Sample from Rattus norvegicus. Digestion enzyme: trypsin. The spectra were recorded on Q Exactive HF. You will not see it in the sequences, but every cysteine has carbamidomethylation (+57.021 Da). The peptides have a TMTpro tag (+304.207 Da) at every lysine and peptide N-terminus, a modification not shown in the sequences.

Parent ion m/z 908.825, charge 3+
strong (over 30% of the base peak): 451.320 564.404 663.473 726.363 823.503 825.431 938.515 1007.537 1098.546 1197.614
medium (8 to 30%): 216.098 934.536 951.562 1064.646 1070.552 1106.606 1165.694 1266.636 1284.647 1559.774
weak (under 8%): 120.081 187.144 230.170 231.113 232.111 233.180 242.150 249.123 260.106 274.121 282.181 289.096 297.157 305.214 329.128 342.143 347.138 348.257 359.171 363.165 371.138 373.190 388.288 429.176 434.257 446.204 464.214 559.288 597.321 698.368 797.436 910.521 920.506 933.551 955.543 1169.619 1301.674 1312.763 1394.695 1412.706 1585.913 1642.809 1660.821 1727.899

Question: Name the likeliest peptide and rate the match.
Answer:
1. EYEVLCVSQFTLQCVLK (very high, 99%)

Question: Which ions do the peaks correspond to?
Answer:
  938.515 b5
  825.431 b4
  564.404 y2
  451.320 y1
  1098.546 b6
  726.363 b3
  823.503 y4
  1197.614 b7
  663.473 y3
  951.562 y5
  1284.647 b8
  1559.774 b10
  934.536 y5-NH3
  1064.646 y6
  1165.694 y7
  1266.636 b8-H2O
  216.098 int(SQ)
  1070.552 a6
  434.257 b1
  1412.706 b9
  232.111 int(CV-CO)
  260.106 int(CV)
  597.321 b2
  120.081 immonium F
  1394.695 b9-H2O
  329.128 int(CVS-H2O)
  1660.821 b11
  1312.763 y8
  797.436 a4
  1642.809 b11-H2O
  305.214 cleaved tag
  242.150 int(LQ)
  1169.619 a7
  274.121 int(LC)
  249.123 int(FT)
  920.506 b5-H2O
  363.165 int(SQF)
  289.096 int(QC)
  347.138 int(CVS)
  231.113 int(FT-H2O)
  464.214 int(SQFT)
  910.521 a5
  698.368 a3
  373.190 int(VLC)

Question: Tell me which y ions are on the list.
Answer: y1, y2, y3, y4, y5, y6, y7 and y8.

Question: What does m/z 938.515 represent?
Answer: m/z 938.515 is identified as b5, representing the first 5 residues (EYEVL), charge 1+.

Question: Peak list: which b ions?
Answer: b1, b2, b3, b4, b5, b6, b7, b8, b9, b10 and b11.

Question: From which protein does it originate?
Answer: D-aminoacyl-tRNA deacylase (Dtd1, B0K014), residues 71 to 87 (other genes whose proteins hold it: 1).